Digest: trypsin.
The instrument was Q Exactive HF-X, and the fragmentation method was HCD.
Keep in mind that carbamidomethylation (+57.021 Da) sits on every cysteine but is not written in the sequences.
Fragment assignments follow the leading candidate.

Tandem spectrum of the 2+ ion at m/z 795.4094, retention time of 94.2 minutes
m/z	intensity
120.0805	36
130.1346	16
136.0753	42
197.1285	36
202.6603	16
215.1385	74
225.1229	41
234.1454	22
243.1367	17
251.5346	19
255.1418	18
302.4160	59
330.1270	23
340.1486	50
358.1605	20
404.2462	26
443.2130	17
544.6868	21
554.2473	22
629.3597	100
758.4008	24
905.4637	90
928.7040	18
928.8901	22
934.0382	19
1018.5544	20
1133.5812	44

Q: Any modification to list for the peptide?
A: Negative.

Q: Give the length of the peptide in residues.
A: The peptide is 14 residues long.

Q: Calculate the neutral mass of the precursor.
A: Taking the proton mass 1.00728 off the m/z and then multiplying by 2 gives 1588.804 Da.

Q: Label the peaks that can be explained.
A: 234.1454: y2, 404.2462: y4, 629.3597: y6, 758.4008: y7, 905.4637: y8, 1018.5544: y9, 1133.5812: y10, 243.1367: b2, 358.1605: b3, 225.1229: b2-H2O, 340.1486: b3-H2O, 554.2473: b5-H2O, 215.1385: a2, 330.1270: int. DVD, 443.2130: int. IDVD, 120.0805: immonium F

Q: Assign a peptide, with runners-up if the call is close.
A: {"EIDVDIFEPQGISK": "99%"}